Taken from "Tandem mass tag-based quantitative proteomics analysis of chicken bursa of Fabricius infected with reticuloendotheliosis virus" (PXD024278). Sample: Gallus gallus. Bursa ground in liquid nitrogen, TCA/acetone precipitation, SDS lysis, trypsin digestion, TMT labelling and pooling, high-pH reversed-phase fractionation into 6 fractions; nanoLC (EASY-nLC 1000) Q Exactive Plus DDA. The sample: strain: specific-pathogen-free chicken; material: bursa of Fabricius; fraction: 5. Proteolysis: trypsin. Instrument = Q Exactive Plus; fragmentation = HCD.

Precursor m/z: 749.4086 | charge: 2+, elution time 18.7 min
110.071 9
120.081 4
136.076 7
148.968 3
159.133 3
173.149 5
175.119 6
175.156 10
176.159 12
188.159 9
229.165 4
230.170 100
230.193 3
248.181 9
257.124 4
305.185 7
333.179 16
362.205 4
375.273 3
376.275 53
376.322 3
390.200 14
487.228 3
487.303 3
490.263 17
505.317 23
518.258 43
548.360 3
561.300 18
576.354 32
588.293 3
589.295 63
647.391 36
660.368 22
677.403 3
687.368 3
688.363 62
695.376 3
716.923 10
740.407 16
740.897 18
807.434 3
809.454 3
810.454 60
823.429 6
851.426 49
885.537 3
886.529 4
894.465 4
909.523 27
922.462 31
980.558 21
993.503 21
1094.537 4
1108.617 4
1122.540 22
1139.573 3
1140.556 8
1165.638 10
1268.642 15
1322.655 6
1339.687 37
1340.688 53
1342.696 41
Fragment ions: 376.28 (y1), 505.32 (y2), 576.35 (y3), 647.39 (y4), 810.45 (y5), 909.52 (y6), 980.56 (y7), 1108.62 (y8), 1165.64 (y9), 333.18 (b1), 390.20 (b2), 518.26 (b3), 589.30 (b4), 688.36 (b5), 851.43 (b6), 922.46 (b7), 993.50 (b8), 1122.54 (b9), 487.30 (y2-H2O), 305.19 (a1), 362.21 (a2), 490.26 (a3), 561.30 (a4), 660.37 (a5), 823.43 (a6), 894.47 (a7), 740.41 (p-H2O(2+)), 740.90 (p-NH3(2+)), 257.12 (internal GQA), 136.08 (imm Y), 230.17 (whole tag)
What it could be: {"[TMT6plex]-CGQAVYAAEK[TMT6plex]": "firm, 99%"}
PTMs: a TMT 6/10/11-plex tag on the N-terminus and a TMT 6/10/11-plex tag on K10
Molecular formula: C60[13C]8H110N14[15N]2O19S
Monoisotopic mass: 1496.8063 Da
Bond coverage: 9 of 9
Organism: Gallus gallus
Order not fixed by the main ion series: none